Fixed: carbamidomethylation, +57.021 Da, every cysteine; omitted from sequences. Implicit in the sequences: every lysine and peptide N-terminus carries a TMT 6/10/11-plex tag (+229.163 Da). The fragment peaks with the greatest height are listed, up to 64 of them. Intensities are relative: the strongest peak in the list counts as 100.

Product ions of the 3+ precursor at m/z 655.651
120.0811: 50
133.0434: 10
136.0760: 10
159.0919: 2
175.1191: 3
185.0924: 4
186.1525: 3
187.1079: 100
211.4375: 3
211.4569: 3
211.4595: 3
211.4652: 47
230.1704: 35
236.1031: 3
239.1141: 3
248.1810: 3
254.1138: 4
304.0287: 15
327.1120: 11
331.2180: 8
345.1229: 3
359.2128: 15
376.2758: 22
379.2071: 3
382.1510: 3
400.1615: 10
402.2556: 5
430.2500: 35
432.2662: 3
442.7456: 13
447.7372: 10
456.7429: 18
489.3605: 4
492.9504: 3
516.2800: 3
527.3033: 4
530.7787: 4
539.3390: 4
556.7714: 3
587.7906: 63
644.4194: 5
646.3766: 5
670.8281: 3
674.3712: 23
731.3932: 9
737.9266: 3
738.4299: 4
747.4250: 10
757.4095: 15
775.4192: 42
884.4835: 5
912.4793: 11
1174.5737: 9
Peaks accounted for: 187.1079 y2; 587.7906 b8²⁺; 120.0811 imm. F; 775.4192 b5; 230.1704 intact tag; 430.2500 b2; 674.3712 b4; 456.7429 b6²⁺; 359.2128 b1; 757.4095 b5-H2O; 327.1120 PSC-H2O internal; 912.4793 b6; 747.4250 a5; 133.0434 imm. C(cam); 400.1615 HFD internal; 447.7372 b6-H2O²⁺; 1174.5737 b8; 331.2180 a1; 402.2556 a2; 646.3766 a4; 884.4835 a6; 185.0924 PS internal; 527.3033 b3; 670.8281 b10-H2O²⁺; 345.1229 PSC internal; 239.1141 TH internal
Match: EAPFTHFDPSCLFPA
Confidence in the match: very strong
Other contenders: -
PTMs: only the fixed ones
Calculated mass: 1963.9341 Da
Precursor neutral mass: 1963.931 Da
Termini: one end was not made by the enzyme
Order not shown by the fragments: F7-D8, P9-F13, P14-A15

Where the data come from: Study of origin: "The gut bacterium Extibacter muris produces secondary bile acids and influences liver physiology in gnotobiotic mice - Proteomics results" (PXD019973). The origin of the sample is Mus musculus. Enzyme: trypsin. For these measurements the instrument was Q Exactive HF.